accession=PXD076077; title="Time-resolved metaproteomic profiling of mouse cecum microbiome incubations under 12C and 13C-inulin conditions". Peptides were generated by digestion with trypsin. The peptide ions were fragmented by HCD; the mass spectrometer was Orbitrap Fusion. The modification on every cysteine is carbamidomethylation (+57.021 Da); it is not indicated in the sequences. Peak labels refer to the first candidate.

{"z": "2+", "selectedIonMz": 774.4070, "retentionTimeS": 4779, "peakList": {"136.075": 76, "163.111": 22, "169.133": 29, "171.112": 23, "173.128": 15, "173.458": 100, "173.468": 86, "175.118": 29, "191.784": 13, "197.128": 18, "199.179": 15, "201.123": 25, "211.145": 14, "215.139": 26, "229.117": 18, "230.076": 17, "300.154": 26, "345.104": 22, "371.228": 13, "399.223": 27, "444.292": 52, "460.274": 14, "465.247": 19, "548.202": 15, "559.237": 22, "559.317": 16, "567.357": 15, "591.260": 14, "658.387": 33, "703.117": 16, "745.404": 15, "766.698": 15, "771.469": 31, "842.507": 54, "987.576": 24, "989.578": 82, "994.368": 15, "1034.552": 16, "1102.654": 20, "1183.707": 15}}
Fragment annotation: 175.118 = y1; 444.292 = y4; 559.317 = y5; 658.387 = y6; 771.469 = y7; 842.507 = y8; 989.578 = y9; 1102.654 = y10; 230.076 = b3; 345.104 = b4; 559.237 = b6; 399.223 = ALVD internal
Hits:
1. GGDDTLFALVDGVLR (99%)
Mods: none | Molecular formula: C68H110N18O23 | Calculated monoisotopic mass: 1546.7991 Da | Precursor error: +0.2 ppm | Matched intensity: 36% | Bonds covered: 10 of 14 | Measured neutral mass: 1546.799 Da | Residues the ladder does not order: G1-D3, G12-L14